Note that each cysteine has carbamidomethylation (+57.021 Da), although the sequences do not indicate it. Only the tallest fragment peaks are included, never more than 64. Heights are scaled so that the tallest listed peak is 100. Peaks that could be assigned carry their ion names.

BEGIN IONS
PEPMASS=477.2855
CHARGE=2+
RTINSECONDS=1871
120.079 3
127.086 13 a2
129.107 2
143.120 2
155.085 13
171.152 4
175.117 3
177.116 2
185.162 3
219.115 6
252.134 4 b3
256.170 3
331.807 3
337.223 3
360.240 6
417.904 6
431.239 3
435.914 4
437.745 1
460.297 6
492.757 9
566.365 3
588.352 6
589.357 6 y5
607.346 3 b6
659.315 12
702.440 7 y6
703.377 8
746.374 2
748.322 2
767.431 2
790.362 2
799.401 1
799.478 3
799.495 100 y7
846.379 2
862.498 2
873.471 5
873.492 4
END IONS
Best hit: GPPLELLSK
Conf.: 98%
Calculated mass: 952.5593 Da
Precursor neutral mass: 952.556 Da
Order not shown by the fragments: G1-P2, E5-L6, L7-K9

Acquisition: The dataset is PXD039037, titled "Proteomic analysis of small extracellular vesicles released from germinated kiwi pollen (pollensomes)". The sample was obtained from Actinidia chinensis. The protease used was trypsin. Run on TripleTOF 6600.